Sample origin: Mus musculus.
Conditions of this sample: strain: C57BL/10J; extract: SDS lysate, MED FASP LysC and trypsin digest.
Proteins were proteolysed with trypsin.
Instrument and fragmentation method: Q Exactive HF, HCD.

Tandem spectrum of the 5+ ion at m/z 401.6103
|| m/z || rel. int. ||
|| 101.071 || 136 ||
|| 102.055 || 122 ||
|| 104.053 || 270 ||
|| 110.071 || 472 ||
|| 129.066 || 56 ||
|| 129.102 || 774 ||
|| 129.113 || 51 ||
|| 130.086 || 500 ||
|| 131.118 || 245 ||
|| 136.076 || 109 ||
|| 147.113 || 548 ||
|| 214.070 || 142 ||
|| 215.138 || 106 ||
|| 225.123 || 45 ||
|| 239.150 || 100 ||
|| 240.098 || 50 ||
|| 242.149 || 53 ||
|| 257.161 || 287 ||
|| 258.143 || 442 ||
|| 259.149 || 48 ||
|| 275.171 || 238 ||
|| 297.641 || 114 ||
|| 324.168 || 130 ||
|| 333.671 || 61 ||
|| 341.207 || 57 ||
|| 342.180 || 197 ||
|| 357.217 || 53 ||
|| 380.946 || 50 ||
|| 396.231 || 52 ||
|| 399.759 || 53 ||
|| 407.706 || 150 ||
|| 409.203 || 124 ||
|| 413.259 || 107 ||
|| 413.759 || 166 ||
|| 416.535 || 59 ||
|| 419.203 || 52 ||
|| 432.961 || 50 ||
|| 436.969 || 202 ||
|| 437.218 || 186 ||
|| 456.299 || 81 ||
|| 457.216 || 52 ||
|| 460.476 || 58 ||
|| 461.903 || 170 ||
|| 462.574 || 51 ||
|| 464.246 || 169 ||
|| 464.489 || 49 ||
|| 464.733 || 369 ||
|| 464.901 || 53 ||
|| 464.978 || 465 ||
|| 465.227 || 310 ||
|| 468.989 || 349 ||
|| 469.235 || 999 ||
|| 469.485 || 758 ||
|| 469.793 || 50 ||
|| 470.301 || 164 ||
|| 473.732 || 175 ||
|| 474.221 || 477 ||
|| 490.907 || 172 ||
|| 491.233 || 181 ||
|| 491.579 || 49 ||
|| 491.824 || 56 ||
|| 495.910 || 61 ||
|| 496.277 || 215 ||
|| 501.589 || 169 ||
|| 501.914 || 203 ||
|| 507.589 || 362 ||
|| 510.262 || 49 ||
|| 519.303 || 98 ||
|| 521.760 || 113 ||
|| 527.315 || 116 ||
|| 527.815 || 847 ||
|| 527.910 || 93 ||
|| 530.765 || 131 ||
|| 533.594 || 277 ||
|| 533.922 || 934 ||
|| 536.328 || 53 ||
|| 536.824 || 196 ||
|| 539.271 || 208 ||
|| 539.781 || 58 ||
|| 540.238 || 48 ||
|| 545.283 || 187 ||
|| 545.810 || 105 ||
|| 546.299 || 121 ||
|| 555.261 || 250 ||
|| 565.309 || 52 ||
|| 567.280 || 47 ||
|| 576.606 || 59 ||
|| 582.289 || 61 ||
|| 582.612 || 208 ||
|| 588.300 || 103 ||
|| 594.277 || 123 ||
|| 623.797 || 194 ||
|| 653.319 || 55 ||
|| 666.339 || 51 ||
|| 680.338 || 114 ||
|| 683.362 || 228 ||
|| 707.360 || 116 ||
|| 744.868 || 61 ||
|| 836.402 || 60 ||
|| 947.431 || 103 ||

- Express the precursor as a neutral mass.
  2003.015 Da, calculated as (m/z − 1.00728) × 5.

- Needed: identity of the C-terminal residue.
  Lysine, symbol K.

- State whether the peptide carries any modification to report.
  None to report.

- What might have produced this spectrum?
  LQELHRAGGDLMHRDQK - confident, 99%

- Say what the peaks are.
  101.07 -> immonium Q | 102.06 -> immonium E | 104.05 -> immonium M | 110.07 -> immonium H | 129.10 -> y1-H2O | 129.11 -> immonium R | 130.09 -> y1-NH3 | 147.11 -> y1 | 225.12 -> b2-NH3 | 242.15 -> b2 | 257.16 -> y2-H2O | 258.14 -> y2-NH3 | 275.17 -> y2 | 333.67 -> y5-NH3(2+) | 342.18 -> y5(2+) | 407.71 -> y6(2+) | 461.90 -> y12(3+) | 464.25 -> y7(2+) | 507.59 -> y13(3+) | 521.76 -> y8(2+) | 530.77 -> b10-NH3(2+) | 539.27 -> b10(2+) | 540.24 -> int(MHRD) | 545.28 -> y14(3+) | 546.30 -> y4 | 588.30 -> y15(3+) | 666.34 -> y5-NH3 | 683.36 -> y5

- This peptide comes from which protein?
  Diacylglycerol kinase zeta (Dgkz, Q80UP3), residues 807 to 823.

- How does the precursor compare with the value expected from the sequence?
  Computed m/z 401.6097, giving +1.6 ppm error.

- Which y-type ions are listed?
  y1, y2, y4, y5, y6, y7, y8, y12, y13, y14 and y15.